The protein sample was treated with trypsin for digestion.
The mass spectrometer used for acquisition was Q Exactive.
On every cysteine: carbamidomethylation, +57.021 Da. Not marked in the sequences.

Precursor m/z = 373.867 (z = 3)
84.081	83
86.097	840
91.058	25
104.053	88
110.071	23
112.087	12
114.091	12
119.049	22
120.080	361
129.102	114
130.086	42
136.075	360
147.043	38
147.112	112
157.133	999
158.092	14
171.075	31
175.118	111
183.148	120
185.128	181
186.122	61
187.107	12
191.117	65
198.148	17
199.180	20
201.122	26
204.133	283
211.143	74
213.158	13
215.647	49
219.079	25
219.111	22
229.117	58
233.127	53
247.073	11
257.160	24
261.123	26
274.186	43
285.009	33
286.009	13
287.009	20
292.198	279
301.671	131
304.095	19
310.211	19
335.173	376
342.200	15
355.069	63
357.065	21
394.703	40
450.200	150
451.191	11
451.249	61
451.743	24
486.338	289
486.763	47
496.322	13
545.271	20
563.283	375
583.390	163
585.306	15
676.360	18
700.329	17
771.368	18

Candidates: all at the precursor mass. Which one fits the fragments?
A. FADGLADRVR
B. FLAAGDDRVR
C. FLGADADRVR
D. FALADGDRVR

Choice D (FALADGDRVR). How many b and y ions match? 6 for A, 5 for B, 4 for C and 8 for D.

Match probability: 99%
Peak identities: 86.097 Imm-L/I; 112.087 Imm-R-NH3; 120.080 Imm-F; 158.092 y1-NH3; 175.118 y1; 191.117 a2; 215.647 y3^2+; 219.111 b2; 257.160 y2-NH3; 274.186 y2; 301.671 y5^2+; 394.703 y7^2+; 451.249 y8^2+; 486.763 y9^2+; 585.306 y5-NH3; 700.329 y6-NH3; 771.368 y7-NH3